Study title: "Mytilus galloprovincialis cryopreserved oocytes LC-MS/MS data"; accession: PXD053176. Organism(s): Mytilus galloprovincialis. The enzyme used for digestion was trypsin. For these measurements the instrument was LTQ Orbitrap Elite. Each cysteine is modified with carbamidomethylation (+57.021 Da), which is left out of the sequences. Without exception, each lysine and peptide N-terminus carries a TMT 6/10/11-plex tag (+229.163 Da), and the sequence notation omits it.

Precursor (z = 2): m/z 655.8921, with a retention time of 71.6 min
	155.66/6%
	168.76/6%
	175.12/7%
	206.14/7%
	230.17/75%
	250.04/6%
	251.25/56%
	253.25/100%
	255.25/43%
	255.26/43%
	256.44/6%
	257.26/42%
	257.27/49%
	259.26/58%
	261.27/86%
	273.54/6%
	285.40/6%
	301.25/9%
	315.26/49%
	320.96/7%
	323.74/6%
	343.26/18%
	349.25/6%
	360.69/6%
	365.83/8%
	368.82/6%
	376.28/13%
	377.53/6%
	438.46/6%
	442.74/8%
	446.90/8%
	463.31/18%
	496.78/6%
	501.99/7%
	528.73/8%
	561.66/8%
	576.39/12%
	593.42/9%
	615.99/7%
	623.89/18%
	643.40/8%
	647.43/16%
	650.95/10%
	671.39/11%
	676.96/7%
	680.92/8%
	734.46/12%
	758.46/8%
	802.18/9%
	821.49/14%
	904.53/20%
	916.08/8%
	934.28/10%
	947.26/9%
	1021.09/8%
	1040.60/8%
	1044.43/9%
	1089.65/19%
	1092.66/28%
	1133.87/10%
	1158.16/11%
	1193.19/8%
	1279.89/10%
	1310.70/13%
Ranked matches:
#1 IM(+15.99)SSALSK | 0.90
PTMs: oxidation on M2
Elemental formula: C51[13C]8H105N11[15N]2O17S
Monoisotopic mass: 1309.7681 Da
Bond coverage: 7 of 7
Source protein: KOW domain-containing protein (MGAL_10B092394B, A0A8B6C7M5)
Peak annotations:
y(1) 376.28
y(2) 463.31
y(3) 576.39
y(4) 647.43
y(5) 734.46
y(6) 821.49
b(1) 343.26
y(7)-CH4SO 904.53
b(5)-CH4SO 671.39
a(1) 315.26
p-CH4SO²⁺ 623.89
cleaved tag 230.17